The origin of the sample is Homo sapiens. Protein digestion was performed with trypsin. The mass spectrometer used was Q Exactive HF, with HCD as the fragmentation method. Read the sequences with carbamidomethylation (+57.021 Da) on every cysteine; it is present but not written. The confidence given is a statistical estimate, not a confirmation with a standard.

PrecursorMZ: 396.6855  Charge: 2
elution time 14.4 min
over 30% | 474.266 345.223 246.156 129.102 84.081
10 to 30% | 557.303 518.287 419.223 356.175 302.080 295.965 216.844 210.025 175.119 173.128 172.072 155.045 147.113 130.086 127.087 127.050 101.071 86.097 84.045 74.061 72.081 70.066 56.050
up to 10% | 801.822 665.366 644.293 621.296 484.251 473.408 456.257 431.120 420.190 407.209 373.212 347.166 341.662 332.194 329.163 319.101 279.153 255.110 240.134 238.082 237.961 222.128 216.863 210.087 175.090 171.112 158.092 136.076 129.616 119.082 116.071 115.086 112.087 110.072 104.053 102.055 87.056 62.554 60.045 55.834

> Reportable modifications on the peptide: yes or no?
Affirmative: oxidation on M3.

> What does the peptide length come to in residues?
7 residues.

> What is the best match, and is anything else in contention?
- GNM[+15.9949]EVAR, 99%

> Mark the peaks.
72.081 [V immonium]; 84.045 [E-H2O immonium]; 87.056 [N immonium]; 102.055 [E immonium]; 104.053 [M immonium]; 112.087 [R-NH3 immonium]; 155.045 [b2-NH3+]; 158.092 [y1-NH3+]; 172.072 [b2+]; 175.119 [y1+]; 246.156 [y2+]; 255.110 [b3-CH4SO+]; 302.080 [b3-NH3+]; 345.223 [y3+]; 431.120 [b4-NH3+]; 456.257 [y4-H2O+]; 474.266 [y4+]; 557.303 [y5-CH4SO+]; 621.296 [y5+]

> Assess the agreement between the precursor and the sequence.
-4.0 ppm, based on a calculated m/z of 396.6871.

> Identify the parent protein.
Charged multivesicular body protein 1b (CHMP1B, Q7LBR1), residues 43 to 49.